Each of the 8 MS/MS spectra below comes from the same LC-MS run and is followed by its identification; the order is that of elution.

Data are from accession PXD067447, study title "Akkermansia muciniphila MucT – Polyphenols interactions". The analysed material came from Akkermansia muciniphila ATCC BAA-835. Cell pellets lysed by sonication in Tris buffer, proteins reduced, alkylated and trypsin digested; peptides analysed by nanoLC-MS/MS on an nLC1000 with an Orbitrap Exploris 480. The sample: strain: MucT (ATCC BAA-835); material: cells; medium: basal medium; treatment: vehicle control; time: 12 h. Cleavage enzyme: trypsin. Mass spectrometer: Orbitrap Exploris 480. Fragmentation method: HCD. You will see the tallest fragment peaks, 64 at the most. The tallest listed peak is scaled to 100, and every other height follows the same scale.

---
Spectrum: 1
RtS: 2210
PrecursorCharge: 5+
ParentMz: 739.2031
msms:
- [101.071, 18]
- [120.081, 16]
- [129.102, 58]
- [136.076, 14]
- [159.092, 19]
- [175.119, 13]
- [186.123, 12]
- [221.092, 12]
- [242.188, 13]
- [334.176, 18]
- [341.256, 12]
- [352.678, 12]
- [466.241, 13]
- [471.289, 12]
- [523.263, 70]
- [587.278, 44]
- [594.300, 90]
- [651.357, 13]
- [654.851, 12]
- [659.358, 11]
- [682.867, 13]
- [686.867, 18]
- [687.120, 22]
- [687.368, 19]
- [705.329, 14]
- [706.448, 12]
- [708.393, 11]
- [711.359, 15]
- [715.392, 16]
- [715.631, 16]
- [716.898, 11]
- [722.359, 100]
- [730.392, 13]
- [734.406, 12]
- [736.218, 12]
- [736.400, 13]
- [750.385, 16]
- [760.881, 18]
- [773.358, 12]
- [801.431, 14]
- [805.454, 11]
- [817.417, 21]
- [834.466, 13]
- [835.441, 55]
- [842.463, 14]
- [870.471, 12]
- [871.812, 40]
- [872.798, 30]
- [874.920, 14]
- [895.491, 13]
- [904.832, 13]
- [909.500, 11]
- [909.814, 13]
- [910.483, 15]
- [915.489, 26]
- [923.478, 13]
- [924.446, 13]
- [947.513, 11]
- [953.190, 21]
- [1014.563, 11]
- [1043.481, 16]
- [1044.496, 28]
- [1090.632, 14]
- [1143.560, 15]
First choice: SDPSKFRNLAIIAHVDHGKTTLVDQLLQAGGAYR
P(correct): 0.90
Not ruled out: n/a
Annotated peaks: y1 175.119, y4 466.241, y5 523.263, y6 594.300, y7 722.359, y8 835.441, b22+++ 801.431, b23+++ 834.466, b24+++ 872.798, b25+++ 915.489, b26+++ 953.190, y7-NH3 705.329, immonium Q 101.071, immonium F 120.081, immonium Y 136.076

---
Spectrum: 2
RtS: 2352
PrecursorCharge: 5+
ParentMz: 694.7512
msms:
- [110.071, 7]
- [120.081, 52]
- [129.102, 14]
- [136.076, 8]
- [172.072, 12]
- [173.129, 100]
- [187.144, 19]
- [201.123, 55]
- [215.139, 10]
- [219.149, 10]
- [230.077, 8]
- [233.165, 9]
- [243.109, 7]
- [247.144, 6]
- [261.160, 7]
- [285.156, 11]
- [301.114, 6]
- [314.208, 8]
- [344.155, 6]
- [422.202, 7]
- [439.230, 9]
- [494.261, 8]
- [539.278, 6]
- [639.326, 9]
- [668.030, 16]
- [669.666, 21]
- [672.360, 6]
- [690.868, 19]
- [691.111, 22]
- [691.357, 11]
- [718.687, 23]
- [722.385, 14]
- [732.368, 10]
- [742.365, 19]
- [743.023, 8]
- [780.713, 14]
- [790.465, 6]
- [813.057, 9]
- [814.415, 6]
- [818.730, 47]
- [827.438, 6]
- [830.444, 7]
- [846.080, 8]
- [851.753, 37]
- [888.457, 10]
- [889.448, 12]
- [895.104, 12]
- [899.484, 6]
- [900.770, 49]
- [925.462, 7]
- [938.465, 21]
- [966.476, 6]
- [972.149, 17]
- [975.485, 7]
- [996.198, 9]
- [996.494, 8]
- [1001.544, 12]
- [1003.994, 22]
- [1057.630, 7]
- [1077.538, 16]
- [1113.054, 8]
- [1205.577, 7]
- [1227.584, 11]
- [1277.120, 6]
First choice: SLLGNATLFVNDAFGTAHRAHASTEGVTHFAEK
P(correct): 0.99
Not ruled out: n/a
Annotated peaks: y4 494.261, y6 732.368, y8 888.457, y11 1205.577, y16++ 889.448, y18++ 975.485, y19++ 1003.994, y19+++ 669.666, y20++ 1077.538, y20+++ 718.687, y21++ 1113.054, y21+++ 742.365, y22+++ 780.713, y23++ 1227.584, y23+++ 818.730, y24++ 1277.120, y24+++ 851.753, y25+++ 900.770, y26+++ 938.465, y27+++ 972.149, b2 201.123, b3 314.208, y1-H2O 129.102, y7-NH3 814.415, y18-H2O++ 966.476, b6-NH3 539.278, a2 173.129, precursor-NH3^5 691.357, internal-GN 172.072, internal-TL-CO 187.144, internal-TL 215.139, internal-FV-CO 219.149, internal-ND 230.077, internal-LF-CO 233.165, internal-GNA 243.109, internal-FV 247.144, internal-LF 261.160, internal-LGN 285.156, internal-NDA 301.114, internal-GNAT 344.155, immonium H 110.071, immonium F 120.081

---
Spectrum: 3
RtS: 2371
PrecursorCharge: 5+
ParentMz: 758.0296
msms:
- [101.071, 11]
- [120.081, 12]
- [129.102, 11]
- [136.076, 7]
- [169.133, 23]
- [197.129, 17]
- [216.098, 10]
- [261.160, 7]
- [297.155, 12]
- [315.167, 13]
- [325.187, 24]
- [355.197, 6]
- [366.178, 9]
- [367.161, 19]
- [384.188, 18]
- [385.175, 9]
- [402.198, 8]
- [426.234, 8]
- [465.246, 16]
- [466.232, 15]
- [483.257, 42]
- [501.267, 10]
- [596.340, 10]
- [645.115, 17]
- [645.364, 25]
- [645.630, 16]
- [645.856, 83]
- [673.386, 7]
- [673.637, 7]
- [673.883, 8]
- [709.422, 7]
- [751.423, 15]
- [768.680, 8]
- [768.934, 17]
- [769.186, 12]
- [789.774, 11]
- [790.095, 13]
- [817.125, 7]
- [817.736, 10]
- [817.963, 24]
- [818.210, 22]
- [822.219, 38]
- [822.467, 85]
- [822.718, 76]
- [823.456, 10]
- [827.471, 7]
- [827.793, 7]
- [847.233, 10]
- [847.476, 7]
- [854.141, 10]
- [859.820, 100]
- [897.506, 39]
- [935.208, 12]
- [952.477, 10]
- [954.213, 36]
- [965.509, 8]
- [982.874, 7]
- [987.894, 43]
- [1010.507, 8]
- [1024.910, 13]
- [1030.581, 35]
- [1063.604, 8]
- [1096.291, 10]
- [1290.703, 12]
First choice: QSVSVPVQTGILPIDAMIPIGRGQRELIIGDRATGK
P(correct): 0.90
Not ruled out: n/a
Annotated peaks: y21+++ 751.423, y22+++ 789.774, y23+++ 827.471, y24+++ 859.820, y25+++ 897.506, y26+++ 935.208, y27+++ 954.213, y28+++ 987.894, y29+++ 1030.581, y30+++ 1063.604, b2 216.098, b3 315.167, b4 402.198, b5 501.267, y1-H2O 129.102, b3-H2O 297.155, b4-H2O 384.188, b4-NH3 385.175, b5-H2O 483.257, b10-H2O 965.509, a1 101.071, internal-PVQ 325.187, internal-PVQT 426.234, internal-PVQTGI 596.340

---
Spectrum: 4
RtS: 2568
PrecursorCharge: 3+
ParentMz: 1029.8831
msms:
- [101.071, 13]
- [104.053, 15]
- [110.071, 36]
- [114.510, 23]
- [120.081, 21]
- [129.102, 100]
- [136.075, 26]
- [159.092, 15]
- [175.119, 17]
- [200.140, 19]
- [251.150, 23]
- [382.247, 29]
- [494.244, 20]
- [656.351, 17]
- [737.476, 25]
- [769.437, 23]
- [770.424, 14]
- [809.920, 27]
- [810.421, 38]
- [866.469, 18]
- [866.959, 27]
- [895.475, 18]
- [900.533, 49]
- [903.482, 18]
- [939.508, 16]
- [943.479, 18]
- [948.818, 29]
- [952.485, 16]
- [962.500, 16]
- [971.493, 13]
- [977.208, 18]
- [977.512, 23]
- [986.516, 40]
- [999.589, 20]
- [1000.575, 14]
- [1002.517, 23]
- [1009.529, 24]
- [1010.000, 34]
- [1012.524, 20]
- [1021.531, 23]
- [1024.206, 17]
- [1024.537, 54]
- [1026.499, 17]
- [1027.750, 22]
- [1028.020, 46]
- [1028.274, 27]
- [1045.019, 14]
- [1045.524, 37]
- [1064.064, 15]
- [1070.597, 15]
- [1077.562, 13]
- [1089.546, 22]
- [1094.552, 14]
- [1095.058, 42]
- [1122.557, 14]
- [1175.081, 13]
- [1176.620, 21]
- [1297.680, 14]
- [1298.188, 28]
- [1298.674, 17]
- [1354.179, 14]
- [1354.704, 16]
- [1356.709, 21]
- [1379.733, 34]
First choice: MAKYNQLLRIEEELGNDAVYGGKIHIL
P(correct): 0.90
Not ruled out: n/a
Annotated peaks: y3 382.247, y7 737.476, y8 900.533, y9 999.589, y13 1356.709, y23++ 1297.680, b4 494.244, b8 962.500, b13++ 809.920, b14++ 866.469, b18++ 1045.019, b19++ 1094.552, b16-NH3++ 943.479, precursor-NH3+++ 1024.206, immonium Q 101.071, immonium M 104.053, immonium H 110.071, immonium Y 136.075, b13++ iso1 810.421, precursor-NH3+++ iso1 1024.537, y23++ iso1 1298.188

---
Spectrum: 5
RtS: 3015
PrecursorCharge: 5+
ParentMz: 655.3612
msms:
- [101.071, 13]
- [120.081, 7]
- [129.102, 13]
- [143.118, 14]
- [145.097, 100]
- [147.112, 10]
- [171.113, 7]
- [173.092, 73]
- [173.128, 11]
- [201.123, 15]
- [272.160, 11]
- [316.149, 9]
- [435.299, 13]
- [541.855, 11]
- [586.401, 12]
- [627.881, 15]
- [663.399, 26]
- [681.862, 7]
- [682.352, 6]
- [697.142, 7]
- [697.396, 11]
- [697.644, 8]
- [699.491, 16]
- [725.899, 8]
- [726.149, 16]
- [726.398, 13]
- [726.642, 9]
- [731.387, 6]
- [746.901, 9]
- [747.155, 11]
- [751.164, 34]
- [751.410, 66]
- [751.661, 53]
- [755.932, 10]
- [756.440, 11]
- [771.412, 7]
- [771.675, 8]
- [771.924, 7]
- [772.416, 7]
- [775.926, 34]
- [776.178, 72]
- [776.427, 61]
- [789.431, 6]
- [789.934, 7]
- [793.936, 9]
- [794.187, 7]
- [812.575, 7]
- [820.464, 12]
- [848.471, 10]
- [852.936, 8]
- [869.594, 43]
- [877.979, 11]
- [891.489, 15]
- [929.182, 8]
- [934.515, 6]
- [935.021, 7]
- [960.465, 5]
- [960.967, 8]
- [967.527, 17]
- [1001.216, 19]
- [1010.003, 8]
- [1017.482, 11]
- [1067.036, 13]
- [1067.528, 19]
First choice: TAVTDIEMFRKLLDEGQAGDNVGLLLRGLK
P(correct): 0.99
Not ruled out: n/a
Annotated peaks: y1 147.112, y5 586.401, y6 699.491, y7 812.575, y8 869.594, y8++ 435.299, y10++ 541.855, y12++ 627.881, y13++ 663.399, y15++ 755.932, y16++ 820.464, y17++ 877.979, y18++ 934.515, y23+++ 848.471, y24+++ 891.489, y25+++ 929.182, y26+++ 967.527, y27+++ 1001.216, b2 173.092, b3 272.160, b18++ 1010.003, y1-H2O 129.102, b13-NH3++ 751.410, a2 145.097, internal-AV-CO 143.118, internal-AV 171.113, internal-VT-CO 173.128, internal-VT 201.123, internal-VTD 316.149, immonium Q 101.071, immonium F 120.081, y15++ iso1 756.440, y18++ iso1 935.021

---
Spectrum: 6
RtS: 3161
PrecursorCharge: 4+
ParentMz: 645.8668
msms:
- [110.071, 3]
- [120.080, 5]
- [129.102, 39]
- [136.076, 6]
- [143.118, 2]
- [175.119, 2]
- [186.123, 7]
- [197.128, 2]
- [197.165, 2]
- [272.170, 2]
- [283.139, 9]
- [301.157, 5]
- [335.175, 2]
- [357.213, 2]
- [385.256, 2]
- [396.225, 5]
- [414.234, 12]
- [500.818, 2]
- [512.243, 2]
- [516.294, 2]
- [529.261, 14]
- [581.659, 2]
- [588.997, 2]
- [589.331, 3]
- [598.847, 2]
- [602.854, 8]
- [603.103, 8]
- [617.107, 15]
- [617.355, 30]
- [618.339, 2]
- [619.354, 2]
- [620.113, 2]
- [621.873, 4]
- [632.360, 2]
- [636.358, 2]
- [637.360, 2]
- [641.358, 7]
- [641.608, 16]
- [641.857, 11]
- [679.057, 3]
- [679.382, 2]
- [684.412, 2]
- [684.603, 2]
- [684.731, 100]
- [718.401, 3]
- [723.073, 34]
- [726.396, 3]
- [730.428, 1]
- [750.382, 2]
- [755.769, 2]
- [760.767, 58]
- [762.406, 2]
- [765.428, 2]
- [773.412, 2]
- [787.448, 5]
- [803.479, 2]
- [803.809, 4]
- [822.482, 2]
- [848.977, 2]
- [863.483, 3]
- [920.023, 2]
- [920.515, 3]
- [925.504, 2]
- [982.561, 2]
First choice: DGKLDPVIGRASEIERVIQILCR
P(correct): 0.99
Not ruled out: n/a
Annotated peaks: y1 175.119, y5 632.360, y10++ 621.873, y13++ 765.428, y15+++ 581.659, y16+++ 619.354, y18+++ 684.731, y19+++ 723.073, y20+++ 760.767, y21+++ 803.479, y21++++ 602.854, y22+++ 822.482, y22++++ 617.107, b4 414.234, b5 529.261, b14++ 726.396, y15-NH3++ 863.483, y16-NH3++ 920.023, b3-H2O 283.139, b4-H2O 396.225, b5-NH3 512.243, precursor-H2O++++ 641.358, precursor-NH3++++ 641.608, internal-GK 186.123, internal-PV 197.128, internal-KLD 357.213, y21++++ iso1 603.103, y22++++ iso1 617.355, precursor-NH3++++ iso1 641.857, y21+++ iso1 803.809

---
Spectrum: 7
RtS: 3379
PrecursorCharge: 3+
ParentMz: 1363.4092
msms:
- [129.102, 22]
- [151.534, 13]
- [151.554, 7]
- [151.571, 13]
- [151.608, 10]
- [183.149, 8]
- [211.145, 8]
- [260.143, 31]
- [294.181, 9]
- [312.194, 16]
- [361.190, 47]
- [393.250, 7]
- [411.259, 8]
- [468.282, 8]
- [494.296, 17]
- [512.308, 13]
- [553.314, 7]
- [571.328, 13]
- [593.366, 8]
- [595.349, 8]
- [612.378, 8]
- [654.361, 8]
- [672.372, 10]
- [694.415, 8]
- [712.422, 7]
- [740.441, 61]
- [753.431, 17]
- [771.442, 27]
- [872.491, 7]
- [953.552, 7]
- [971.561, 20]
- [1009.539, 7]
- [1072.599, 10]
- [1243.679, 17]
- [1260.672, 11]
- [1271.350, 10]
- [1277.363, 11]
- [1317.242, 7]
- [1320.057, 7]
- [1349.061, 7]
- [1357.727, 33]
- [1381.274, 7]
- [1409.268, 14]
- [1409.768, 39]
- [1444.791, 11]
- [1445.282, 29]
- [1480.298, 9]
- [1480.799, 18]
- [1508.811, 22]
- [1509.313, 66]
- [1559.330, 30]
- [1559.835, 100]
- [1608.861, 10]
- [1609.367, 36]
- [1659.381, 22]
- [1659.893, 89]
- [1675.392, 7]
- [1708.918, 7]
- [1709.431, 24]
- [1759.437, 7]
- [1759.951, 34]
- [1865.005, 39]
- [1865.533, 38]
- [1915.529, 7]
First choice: MKTPITVTVTGAAGQIAYSLLFRIASGSMLGPDQPINLR
P(correct): 0.90
Not ruled out: n/a
Annotated peaks: y5 612.378, y6 740.441, y9 1009.539, y26++ 1409.268, y27++ 1444.791, y28++ 1480.298, y29++ 1508.811, y30++ 1559.330, y31++ 1608.861, y32++ 1659.381, y33++ 1708.918, y34++ 1759.437, b2 260.143, b3 361.190, b5 571.328, b6 672.372, b7 771.442, b8 872.491, b9 971.561, b10 1072.599, y5-NH3 595.349, b5-H2O 553.314, b6-H2O 654.361, b7-H2O 753.431, b9-H2O 953.552, b28-NH3++ 1409.768, b31-H2O++ 1559.835, precursor-NH3+++ 1357.727, internal-PI-CO 183.149, internal-PI 211.145, internal-TPI-H2O 294.181, internal-TPI 312.194, internal-PITV 411.259, internal-PITVT 512.308, y27++ iso1 1445.282, y28++ iso1 1480.799, y29++ iso1 1509.313, y31++ iso1 1609.367, y33++ iso1 1709.431

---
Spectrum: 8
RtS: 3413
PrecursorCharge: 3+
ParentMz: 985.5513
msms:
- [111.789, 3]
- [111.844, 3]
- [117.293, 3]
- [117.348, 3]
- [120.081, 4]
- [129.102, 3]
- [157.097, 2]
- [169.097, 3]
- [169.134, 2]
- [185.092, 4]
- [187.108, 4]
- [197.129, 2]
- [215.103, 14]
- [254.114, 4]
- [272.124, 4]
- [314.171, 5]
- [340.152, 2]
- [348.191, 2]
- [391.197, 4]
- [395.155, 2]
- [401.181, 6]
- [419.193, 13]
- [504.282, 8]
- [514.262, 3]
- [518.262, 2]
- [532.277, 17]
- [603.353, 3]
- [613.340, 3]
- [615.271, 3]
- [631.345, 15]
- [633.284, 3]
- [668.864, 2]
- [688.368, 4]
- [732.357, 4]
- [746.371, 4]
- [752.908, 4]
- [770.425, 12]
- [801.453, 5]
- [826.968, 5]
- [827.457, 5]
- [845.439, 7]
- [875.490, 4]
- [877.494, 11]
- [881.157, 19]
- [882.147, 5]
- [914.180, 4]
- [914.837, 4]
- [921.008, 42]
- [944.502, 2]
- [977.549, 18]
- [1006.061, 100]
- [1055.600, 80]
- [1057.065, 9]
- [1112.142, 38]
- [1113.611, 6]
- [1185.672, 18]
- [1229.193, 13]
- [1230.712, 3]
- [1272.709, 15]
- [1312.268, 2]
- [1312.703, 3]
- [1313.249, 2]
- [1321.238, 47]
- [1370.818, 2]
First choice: VDVPSSFIVGISTLPEIMQNAAARLLGR
P(correct): 0.90
Not ruled out: n/a
Annotated peaks: y14++ 770.425, y15++ 826.968, y16++ 877.494, y17++ 921.008, y18++ 977.549, y19++ 1006.061, y20++ 1055.600, y21++ 1112.142, y22++ 1185.672, y23++ 1229.193, y24++ 1272.709, y25++ 1321.238, y25+++ 881.157, y26+++ 914.180, b2 215.103, b3 314.171, b7 732.357, b8 845.439, b9 944.502, a2 187.108, internal-VG-CO 129.102, internal-VG 157.097, internal-VP-CO 169.134, internal-PS 185.092, internal-VP 197.129, internal-PSS-H2O 254.114, internal-PSS 272.124, internal-SFI 348.191, internal-PSSF 419.193, internal-PSSFI 532.277, internal-PSSFIV 631.345, immonium F 120.081